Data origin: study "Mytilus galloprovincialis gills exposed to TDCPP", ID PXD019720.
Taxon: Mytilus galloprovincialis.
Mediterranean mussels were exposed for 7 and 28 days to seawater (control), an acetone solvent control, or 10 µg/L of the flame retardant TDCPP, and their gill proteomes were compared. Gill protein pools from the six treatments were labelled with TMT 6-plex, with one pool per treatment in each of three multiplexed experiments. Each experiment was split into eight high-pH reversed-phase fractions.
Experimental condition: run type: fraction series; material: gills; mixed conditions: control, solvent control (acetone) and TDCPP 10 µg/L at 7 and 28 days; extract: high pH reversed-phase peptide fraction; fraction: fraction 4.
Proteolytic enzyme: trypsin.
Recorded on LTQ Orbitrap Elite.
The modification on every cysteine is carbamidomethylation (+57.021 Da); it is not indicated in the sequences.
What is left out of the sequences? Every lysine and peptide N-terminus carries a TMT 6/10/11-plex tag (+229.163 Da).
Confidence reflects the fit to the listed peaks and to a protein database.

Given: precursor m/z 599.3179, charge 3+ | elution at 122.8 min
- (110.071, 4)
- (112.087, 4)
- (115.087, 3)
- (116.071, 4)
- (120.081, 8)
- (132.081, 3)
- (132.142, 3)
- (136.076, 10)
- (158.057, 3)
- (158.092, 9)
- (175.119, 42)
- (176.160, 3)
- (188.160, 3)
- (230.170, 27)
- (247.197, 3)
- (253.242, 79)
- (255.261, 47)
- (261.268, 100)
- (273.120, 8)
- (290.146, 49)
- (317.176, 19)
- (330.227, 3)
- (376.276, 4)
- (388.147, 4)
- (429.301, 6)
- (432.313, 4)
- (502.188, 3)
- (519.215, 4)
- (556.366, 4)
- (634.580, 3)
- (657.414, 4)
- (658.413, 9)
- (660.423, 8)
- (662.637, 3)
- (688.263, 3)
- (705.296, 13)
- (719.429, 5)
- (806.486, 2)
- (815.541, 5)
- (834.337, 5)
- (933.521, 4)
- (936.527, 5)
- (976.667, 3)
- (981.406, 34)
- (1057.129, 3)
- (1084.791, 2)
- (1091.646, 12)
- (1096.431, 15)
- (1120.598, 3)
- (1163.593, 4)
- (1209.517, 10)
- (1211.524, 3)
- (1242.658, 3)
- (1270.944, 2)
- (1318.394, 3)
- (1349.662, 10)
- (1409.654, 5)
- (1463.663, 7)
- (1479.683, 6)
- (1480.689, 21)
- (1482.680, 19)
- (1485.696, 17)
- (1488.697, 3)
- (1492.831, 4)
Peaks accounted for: 175.119 -> y1+ | 290.146 -> y2+ | 519.215 -> y4+ | 705.296 -> y5+ | 834.337 -> y6+ | 981.406 -> y7+ | 1096.431 -> y8+ | 1209.517 -> y9+ | 815.541 -> b3+ | 1091.646 -> b5+ | 158.092 -> y1-NH3+ | 273.120 -> y2-NH3+ | 388.147 -> y3-NH3+ | 502.188 -> y4-NH3+ | 688.263 -> y5-NH3+ | 112.087 -> immonium R-NH3 | 120.081 -> immonium F | 230.170 -> cleaved tag
Candidate: KLDFEWNDDR
Certainty: 99%
Modifications: only the fixed ones
Elemental formula: C75[13C]8H124N18[15N]2O24
Explained intensity: 35%
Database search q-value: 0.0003
Protein: C-type lectin domain-containing protein (MGAL_10B027282, A0A8B6EW47)
Residues: 132-141
Organism: Mytilus galloprovincialis
Observed mass: 1794.932 Da
Residues the ladder does not order: N7-D8